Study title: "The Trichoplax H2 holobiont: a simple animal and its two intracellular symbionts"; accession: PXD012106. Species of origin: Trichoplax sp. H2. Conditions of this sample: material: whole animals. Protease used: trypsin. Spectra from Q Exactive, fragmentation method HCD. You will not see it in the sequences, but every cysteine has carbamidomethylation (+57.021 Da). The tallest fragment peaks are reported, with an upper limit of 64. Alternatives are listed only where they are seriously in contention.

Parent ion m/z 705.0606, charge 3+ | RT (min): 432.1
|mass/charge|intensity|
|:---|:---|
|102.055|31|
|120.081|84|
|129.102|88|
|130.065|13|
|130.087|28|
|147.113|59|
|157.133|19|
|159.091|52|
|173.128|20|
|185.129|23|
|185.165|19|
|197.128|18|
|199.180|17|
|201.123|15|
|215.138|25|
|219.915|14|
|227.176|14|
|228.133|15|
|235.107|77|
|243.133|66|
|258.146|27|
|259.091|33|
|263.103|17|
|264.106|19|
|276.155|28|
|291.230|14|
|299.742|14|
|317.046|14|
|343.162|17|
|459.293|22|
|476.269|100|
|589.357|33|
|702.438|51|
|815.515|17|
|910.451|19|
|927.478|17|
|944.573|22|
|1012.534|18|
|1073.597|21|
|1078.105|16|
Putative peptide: QILDNLTEIEELLLSLEK (confidence 0.99)
PTMs: none
Molecular formula: C94H161N21O33
Calculated monoisotopic mass: 2112.1566 Da
Error: +1.6 ppm
Share of listed intensity explained: 46%
Bond coverage: 9 of 17
Order not fixed by the main ion series: Q1-E8, S15-L16
Matched peaks: 147.113 is y1, 276.155 is y2, 476.269 is y4, 589.357 is y5, 702.438 is y6, 815.515 is y7, 944.573 is y8, 1073.597 is y9, 927.478 is b8, 129.102 is y1-H2O, 130.087 is y1-NH3, 258.146 is y2-H2O, 910.451 is b8-NH3, 343.162 is int(LDN), 102.055 is imm(E)